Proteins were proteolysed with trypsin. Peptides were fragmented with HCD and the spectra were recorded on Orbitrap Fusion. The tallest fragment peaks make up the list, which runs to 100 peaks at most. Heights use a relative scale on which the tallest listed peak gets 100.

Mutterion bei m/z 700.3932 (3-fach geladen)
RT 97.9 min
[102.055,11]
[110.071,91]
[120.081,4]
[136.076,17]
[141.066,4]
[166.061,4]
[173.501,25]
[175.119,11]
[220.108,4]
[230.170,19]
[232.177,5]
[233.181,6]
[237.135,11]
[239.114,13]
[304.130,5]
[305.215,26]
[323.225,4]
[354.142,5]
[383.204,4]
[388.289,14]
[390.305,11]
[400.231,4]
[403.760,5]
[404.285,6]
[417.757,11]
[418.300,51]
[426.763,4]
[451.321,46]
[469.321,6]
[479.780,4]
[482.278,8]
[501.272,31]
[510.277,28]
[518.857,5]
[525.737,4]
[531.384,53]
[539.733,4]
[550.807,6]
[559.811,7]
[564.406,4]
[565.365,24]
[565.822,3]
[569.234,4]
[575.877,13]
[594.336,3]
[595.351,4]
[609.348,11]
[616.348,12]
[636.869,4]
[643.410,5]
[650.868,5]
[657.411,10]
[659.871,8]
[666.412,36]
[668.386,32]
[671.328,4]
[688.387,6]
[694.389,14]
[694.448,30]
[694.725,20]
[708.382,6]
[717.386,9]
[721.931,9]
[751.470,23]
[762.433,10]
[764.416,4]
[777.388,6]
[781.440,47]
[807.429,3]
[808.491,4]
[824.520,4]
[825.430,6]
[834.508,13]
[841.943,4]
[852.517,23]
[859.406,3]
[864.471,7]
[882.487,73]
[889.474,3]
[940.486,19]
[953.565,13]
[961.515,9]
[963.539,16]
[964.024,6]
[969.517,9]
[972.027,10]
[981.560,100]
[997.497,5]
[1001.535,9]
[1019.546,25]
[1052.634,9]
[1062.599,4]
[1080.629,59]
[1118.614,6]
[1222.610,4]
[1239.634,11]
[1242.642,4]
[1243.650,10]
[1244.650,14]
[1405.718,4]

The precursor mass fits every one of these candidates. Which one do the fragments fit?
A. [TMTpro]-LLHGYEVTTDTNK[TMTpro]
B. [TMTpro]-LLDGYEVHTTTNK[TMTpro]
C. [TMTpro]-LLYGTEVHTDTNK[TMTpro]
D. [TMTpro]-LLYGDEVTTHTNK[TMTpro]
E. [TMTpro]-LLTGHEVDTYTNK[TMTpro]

C; [TMTpro]-LLYGTEVHTDTNK[TMTpro]. Per candidate, the matched b and y ions number 10 for A, 6 for B, 20 for C, 9 for D and 6 for E.

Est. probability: 0.99
Marked peaks:
451.321 → y(1)
565.365 → y(2)
666.412 → y(3)
781.440 → y(4)
882.487 → y(5)
1019.546 → y(6)
510.277 → y(6)++
1118.614 → y(7)
559.811 → y(7)++
1405.718 → y(10)
418.300 → b(1)
531.384 → b(2)
694.448 → b(3)
751.470 → b(4)
852.517 → b(5)
981.560 → b(6)
1080.629 → b(7)
609.348 → b(8)++
659.871 → b(9)++
717.386 → b(10)++
764.416 → y(4)-NH3
864.471 → y(5)-H2O
1001.535 → y(6)-H2O
501.272 → y(6)-H2O++
550.807 → y(7)-H2O++
834.508 → b(5)-H2O
650.868 → b(9)-H2O++
708.382 → b(10)-H2O++
390.305 → a(1)
824.520 → a(5)
953.565 → a(6)
1052.634 → a(7)
694.389 → precursor-H2O+++
694.725 → precursor-NH3+++
237.135 → internal-VH
239.114 → internal-HT
354.142 → internal-HTD
102.055 → E immonium
110.071 → H immonium
136.076 → Y immonium
305.215 → tag ion